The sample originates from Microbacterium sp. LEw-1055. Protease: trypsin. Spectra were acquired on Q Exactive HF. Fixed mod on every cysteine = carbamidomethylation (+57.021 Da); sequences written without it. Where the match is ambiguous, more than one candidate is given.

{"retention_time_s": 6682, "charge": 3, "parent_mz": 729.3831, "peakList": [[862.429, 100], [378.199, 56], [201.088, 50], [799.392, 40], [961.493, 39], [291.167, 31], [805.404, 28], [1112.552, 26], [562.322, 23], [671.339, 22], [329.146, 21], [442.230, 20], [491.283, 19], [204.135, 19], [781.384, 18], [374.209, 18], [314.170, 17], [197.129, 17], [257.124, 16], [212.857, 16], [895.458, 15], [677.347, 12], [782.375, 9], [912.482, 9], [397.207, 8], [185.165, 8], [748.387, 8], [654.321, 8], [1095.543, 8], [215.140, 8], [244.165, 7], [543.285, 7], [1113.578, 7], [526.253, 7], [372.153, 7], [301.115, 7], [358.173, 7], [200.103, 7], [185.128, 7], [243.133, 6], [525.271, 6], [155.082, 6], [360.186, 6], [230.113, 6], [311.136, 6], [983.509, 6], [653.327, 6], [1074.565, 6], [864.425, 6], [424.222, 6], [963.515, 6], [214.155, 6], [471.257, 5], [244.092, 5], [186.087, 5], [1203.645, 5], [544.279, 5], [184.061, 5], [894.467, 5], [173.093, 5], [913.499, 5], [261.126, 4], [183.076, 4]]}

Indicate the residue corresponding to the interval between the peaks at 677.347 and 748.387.
Delta = 71.040; match: alanine (A) (residue mass 71.037).

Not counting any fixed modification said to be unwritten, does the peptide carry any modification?
The answer is no.

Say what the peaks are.
204.135: y2 +GK, 291.167: y3 +S, 378.199: y4 +S, 491.283: y5 +L, 562.322: y6 +A, 677.347: y7 +D, 748.387: y8 +A, 805.404: y9 +G, 862.429: y10 +G, 961.493: y11 +V, 1074.565: y12 +I, 200.103: b2 +QA, 329.146: b3 +E, 442.230: b4 +I, 543.285: b5 +T, 671.339: b6 +Q, 799.392: b7 +Q, 912.482: b8 +I, 983.509: b9 +A, 1112.552: b10 +E, 360.186: y4-18, 183.076: b2-17, 311.136: b3-18, 424.222: b4-18, 525.271: b5-18, 526.253: b5-17, 653.327: b6-18, 654.321: b6-17, 781.384: b7-18, 782.375: b7-17, 894.467: b8-18, 895.458: b8-17, 1095.543: b10-17, 173.093: int(AE-28), 185.128: int(IA), 186.087: int(GGA), 197.129: int(IT-18), 201.088: int(AE), 215.140: int(IT), 230.113: int(TQ), 243.133: int(EI), 244.092: int(GAD), 257.124: int(QQ), 301.115: int(GGAD), 314.170: int(AEI), 358.173: int(TQQ), 471.257: int(ITQQ)

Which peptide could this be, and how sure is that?
QAEITQQIAEIVGGADALSSGK, probability 0.99